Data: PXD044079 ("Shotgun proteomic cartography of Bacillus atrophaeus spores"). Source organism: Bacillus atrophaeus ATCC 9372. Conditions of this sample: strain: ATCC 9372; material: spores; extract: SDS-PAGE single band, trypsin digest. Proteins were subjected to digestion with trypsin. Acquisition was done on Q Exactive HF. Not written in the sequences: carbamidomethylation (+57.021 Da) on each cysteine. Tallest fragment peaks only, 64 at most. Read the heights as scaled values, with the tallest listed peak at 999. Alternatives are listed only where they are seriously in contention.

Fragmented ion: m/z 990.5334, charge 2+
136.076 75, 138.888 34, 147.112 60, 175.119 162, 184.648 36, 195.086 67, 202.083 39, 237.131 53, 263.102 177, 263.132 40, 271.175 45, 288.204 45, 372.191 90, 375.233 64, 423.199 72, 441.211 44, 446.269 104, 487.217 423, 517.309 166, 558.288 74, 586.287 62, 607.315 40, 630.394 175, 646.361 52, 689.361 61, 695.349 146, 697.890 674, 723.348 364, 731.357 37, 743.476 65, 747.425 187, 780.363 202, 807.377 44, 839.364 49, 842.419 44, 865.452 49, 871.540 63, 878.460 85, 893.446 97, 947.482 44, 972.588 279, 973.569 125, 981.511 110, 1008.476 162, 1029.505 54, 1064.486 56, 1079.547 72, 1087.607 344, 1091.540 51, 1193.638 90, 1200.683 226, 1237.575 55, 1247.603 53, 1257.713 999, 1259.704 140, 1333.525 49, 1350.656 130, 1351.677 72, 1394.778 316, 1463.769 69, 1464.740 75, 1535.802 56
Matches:
- (pyro)-QIFDVHGLDTQIIAASIR, probability 0.99
Calculated monoisotopic mass: 1979.0476 Da
Error: +2.3 ppm
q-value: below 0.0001
Taxon: Bacillus atrophaeus
Order taken from the database: Q1-I2
Peaks accounted for: 175.119 y1, 195.086 internal-HG, 263.102 internal-FD, 271.175 y2-NH3, 288.204 y2, 372.191 b3, 375.233 y3, 423.199 internal-HGLD, 446.269 y4, 487.217 b4, 517.309 y5, 558.288 a5, 586.287 b5, 630.394 y6, 695.349 a6, 697.890 y13 2+, 723.348 b6, 743.476 y7, 747.425 y14 2+, 780.363 b7, 865.452 a8, 871.540 y8, 878.460 y16 2+, 893.446 b8, 972.588 y9, 981.511 precursor-H2O 2+, 1008.476 b9, 1087.607 y10, 1200.683 y11, 1237.575 b11, 1257.713 y12, 1350.656 b12, 1394.778 y13, 1463.769 b13